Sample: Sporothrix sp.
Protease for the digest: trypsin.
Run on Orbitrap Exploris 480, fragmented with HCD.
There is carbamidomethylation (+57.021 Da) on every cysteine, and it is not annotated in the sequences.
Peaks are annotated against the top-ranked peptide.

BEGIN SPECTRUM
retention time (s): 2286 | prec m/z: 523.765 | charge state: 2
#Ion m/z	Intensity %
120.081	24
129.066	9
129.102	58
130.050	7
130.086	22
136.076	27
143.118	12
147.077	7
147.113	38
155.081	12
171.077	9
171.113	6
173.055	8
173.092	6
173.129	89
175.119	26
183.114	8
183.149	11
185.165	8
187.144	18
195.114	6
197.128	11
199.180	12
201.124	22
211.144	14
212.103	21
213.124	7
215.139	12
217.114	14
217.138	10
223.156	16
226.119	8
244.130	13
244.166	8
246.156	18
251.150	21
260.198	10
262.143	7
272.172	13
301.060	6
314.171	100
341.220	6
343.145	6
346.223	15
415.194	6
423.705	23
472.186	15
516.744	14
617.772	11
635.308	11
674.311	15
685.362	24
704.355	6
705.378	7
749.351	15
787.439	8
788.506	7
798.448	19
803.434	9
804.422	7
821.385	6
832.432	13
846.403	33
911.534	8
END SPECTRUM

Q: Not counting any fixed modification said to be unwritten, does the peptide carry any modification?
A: No reportable modification.

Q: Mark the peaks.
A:
m/z 147.113: y1 +K
m/z 262.143: y2 +D
m/z 635.308: y5 +MEI
m/z 749.351: y6 +N
m/z 846.403: y7 +P
m/z 423.705: y7^2
m/z 201.124: b2 +TV
m/z 129.102: y1-18
m/z 130.086: y1-17
m/z 244.130: y2-18
m/z 415.194: y7-17^2
m/z 183.114: b2-18
m/z 173.129: a2
m/z 343.145: int. PNM
m/z 472.186: int. PNME

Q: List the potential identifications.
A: TVPNMEIDK 0.99

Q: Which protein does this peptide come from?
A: Cys-Gly metallodipeptidase (DUG1, A0ABP0CGV8, Sporothrix eucalyptigena), residues 344 to 352 (other genes whose proteins hold it: 1).

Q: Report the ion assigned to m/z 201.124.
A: The ion observed at m/z 201.124 is b2. It represents the first 2 residues (TV), charge 1+.

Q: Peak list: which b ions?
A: b2.

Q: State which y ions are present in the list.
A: y1, y2, y5, y6 and y7.